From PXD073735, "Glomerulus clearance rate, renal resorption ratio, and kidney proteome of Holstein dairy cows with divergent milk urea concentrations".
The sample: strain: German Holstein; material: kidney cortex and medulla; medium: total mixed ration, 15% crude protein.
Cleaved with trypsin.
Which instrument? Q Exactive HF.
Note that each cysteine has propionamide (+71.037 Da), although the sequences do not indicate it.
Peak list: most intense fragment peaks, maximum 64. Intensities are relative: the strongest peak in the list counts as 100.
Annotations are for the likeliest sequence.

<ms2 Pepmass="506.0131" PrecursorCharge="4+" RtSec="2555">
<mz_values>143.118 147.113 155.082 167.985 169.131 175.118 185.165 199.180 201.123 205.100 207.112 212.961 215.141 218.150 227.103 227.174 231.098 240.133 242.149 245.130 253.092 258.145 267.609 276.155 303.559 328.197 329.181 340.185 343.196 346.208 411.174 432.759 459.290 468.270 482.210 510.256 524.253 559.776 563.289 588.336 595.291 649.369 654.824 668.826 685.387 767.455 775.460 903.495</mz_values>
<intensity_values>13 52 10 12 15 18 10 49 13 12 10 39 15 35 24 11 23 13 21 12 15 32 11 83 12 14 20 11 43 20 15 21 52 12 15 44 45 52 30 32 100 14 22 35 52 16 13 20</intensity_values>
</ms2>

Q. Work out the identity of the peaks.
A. y(1) +K (147.11) | y(2) +A (218.15) | y(3) +Q (346.21) | y(4) +L (459.29) | y(5) +E (588.34) | y(6) +P (685.39) | y(6) 2+ (343.20) | y(8) +AF (903.50) | b(2) +LI (227.17) | b(4) 2+ +DH (240.13) | b(9) 2+ (524.25) | b(10) 2+ +A (559.78) | b(11) 2+ +A (595.29) | b(12) 2+ +F (668.83) | y(2)-NH3 (201.12) | y(3)-H2O (328.20) | y(3)-NH3 (329.18) | a(2) (199.18) | int(PE) (227.10) | int(LQ) (242.15) | int(FP) (245.13) | int(DH) (253.09) | int(PEL) (340.19)

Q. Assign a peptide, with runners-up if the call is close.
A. LIDHM(ox)VQGHAAFPELQAK (99%)

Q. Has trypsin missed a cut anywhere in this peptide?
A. There are none.

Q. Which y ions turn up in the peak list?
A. y1, y2, y3, y4, y5, y6 and y8.

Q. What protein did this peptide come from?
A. FGGY carbohydrate kinase domain-containing protein (FGGY, A0AAA9TQQ4), residues 336 to 353.

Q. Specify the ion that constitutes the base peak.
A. The signal at m/z 595.291 is annotated b(11) 2+: the first 11 residues (LIDHMVQGHAA), charge 2+.